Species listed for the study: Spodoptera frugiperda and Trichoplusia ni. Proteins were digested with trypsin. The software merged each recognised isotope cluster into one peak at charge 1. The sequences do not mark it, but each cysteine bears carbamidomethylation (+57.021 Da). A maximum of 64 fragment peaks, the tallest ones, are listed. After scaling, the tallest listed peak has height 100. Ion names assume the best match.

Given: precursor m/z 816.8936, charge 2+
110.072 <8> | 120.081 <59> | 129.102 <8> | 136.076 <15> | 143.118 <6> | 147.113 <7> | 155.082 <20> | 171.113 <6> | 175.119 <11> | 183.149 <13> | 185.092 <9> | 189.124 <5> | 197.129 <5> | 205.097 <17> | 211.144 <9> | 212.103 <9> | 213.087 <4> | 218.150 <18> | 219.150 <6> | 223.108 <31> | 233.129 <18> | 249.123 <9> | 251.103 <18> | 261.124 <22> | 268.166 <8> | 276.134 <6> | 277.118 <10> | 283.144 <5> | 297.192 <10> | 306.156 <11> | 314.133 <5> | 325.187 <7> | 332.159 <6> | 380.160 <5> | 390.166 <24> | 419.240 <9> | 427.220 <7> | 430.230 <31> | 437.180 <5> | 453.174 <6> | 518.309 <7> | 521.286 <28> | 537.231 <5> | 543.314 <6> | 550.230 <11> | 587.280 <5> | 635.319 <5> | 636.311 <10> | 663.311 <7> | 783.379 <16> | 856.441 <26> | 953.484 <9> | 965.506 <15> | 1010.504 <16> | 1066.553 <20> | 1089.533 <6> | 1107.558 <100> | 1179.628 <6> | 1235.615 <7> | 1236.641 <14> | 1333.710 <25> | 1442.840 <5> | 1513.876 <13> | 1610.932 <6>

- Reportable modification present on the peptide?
  None to report.

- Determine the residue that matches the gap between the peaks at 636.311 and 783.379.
  The gap equals 147.068 and corresponds to phenylalanine (F), which has a residue mass of 147.068.

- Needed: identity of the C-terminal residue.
  Arginine [R].

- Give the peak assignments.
    175.119 y1
  521.286 y4
  636.311 y5
  783.379 y6
  953.484 y8
  1010.504 y9
  1107.558 y10
  1235.615 y12
  251.103 b2
  380.160 b3-18
  437.180 b4-18
  223.108 a2
  212.103 internal PGG
  276.134 internal FGA
  325.187 internal PGGI
  587.280 internal PGGIFD
  120.081 imm F
  136.076 imm Y

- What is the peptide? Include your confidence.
  SYFGAPGGIFDFQAR (confident, 99%)

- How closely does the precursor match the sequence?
  From the calculated m/z, 816.8939, an error of -0.4 ppm follows.